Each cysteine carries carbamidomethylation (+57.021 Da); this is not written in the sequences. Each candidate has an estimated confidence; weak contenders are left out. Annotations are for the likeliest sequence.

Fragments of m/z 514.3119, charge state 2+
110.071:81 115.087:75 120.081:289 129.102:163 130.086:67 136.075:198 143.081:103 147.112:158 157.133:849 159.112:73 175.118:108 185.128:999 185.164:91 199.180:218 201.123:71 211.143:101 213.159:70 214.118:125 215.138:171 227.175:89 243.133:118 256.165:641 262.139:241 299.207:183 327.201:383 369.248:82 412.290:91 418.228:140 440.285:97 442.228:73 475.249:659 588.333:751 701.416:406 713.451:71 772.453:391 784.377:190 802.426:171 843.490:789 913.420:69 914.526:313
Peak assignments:
115.087  AA-CO internal
129.102  y1-H2O
130.086  y1-NH3
143.081  AA internal
147.112  y1
157.133  a2
185.128  b2
199.180  IL-CO internal
214.118  AAA internal
227.175  IL internal
256.165  b3
262.139  y2
299.207  a4
327.201  b4
369.248  AAIL internal
412.290  a5
418.228  y4
440.285  b5
475.249  y5
588.333  y6
701.416  y7
772.453  y8
843.490  y9
914.526  y10
Potential peptides:
  LAAAILGGVDK (firm)
Mods: none; Formula: C46H82N12O14; Precursor mass error: +1.8 ppm; Explained intensity: 80%; Bonds covered: 9 of 10; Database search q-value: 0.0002; Order not shown by the fragments: G8-V9

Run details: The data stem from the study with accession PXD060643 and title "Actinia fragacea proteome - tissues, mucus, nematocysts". Species of origin: Actinia fragacea. Experimental condition: material: nematocysts; extract: SDT buffer protein extract, trypsin digest. Cleaved with trypsin. Run on Q Exactive HF.